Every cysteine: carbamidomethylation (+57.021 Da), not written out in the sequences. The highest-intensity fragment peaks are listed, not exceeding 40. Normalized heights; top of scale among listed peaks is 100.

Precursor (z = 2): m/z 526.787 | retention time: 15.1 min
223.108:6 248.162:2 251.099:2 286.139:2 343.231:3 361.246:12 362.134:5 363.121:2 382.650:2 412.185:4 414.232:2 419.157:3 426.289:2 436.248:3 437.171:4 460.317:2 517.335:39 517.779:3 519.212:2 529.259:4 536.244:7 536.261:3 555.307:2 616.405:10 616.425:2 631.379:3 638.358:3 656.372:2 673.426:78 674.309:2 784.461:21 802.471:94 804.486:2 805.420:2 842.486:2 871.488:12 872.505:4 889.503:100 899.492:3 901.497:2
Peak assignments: y9 889.503; y8 802.471; y7 673.426; y5 517.335; y8-H2O 784.461; y3 361.246; y9-H2O 871.488; y6 616.405; b5 536.244; a2 223.108; b3-H2O 362.134; b4 437.171; precursor-H2O²⁺ 517.779; b4-H2O 419.157; y9-H2O²⁺ 436.248; y3-H2O 343.231; b8 805.420; b2 251.099; y4 460.317; y2 248.162; int(EGV) 286.139; b7-H2O 674.309
Interpretation: YSEGVGVLTK
ID confidence: 99%
PTMs: none
Chemical formula: C47H77N11O16
Share of listed intensity explained: 90%
Precursor neutral mass: 1051.559 Da

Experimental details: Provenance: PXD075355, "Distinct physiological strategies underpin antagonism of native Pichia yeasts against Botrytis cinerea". The study's record names Pichia kudriavzevii and Pichia kluyveri. Experimental condition: material: cells from culture; treatment: mono-culture. Proteolysis was carried out with trypsin. Acquired on timsTOF Pro.